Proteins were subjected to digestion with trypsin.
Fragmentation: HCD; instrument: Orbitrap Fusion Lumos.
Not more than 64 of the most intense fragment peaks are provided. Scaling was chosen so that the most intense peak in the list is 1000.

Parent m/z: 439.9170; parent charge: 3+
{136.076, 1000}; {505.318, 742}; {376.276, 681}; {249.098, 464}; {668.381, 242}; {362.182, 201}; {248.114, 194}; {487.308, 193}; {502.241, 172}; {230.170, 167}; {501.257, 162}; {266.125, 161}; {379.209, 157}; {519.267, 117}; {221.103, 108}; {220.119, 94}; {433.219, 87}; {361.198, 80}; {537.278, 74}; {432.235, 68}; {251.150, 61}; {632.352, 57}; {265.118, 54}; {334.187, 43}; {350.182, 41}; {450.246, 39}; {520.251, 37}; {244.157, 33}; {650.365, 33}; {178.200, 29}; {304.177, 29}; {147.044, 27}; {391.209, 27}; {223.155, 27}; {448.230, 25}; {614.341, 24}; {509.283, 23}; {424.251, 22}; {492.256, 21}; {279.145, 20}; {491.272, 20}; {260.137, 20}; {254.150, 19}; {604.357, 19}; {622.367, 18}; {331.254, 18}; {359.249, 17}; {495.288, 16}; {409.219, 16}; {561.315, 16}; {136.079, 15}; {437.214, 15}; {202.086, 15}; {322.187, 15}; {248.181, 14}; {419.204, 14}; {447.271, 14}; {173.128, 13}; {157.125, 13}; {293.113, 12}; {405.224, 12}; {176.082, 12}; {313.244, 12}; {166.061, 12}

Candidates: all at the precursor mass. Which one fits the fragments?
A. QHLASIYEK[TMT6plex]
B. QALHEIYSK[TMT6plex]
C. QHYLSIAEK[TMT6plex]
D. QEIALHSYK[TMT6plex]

Candidate A.

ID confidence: 99%
Interpreted peaks: 136.08 (immonium Y); 223.16 (internal HL-CO); 230.17 (whole tag); 244.16 (y2-H2O++); 248.11 (b2-H2O); 249.10 (b2-NH3); 251.15 (internal HL); 260.14 (b5-H2O++); 265.12 (internal YE-CO); 266.13 (b2); 293.11 (internal YE); 322.19 (internal HLA); 359.25 (y1-NH3); 361.20 (b3-H2O); 362.18 (b3-NH3); 376.28 (y1); 379.21 (b3); 409.22 (internal HLAS); 432.24 (b4-H2O); 433.22 (b4-NH3); 450.25 (b4); 487.31 (y2-H2O); 505.32 (y2); 509.28 (a5); 519.27 (b5-H2O); 520.25 (b5-NH3); 537.28 (b5); 622.37 (a6); 632.35 (b6-H2O); 650.37 (b6); 668.38 (y3)